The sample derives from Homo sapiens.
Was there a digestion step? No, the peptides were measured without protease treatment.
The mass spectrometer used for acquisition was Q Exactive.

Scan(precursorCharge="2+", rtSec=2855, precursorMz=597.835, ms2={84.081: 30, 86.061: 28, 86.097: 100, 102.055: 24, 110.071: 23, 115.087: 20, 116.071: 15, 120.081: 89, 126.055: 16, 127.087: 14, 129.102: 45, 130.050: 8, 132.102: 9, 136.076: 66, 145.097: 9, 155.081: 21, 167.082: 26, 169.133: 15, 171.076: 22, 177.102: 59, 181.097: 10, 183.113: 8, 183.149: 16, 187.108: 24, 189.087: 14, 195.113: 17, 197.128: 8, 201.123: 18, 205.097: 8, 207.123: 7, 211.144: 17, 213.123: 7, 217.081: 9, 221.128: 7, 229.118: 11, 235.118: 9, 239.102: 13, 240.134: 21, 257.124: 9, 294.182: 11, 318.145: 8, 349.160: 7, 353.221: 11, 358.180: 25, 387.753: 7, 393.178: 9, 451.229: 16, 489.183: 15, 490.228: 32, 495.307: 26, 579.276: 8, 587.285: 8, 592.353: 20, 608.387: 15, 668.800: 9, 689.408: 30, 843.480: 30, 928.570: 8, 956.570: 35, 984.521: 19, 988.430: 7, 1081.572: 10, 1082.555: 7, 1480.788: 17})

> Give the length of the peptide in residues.
The peptide is 11 residues long.

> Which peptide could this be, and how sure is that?
IPQRLPPPGYG (very strong, 99%)

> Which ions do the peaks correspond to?
86.097 [Imm-L/I]; 136.076 [Imm-Y]; 183.149 [a2]; 211.144 [b2]; 239.102 [y2]; 318.145 [internal PGY]; 353.221 [b6(2+)]; 393.178 [y4]; 490.228 [y5]; 495.307 [b4]; 587.285 [y6]; 592.353 [internal PQRLP]; 608.387 [b5]; 689.408 [internal PQRLPP]; 928.570 [a9]; 956.570 [b9]; 984.521 [y9]; 1081.572 [y10]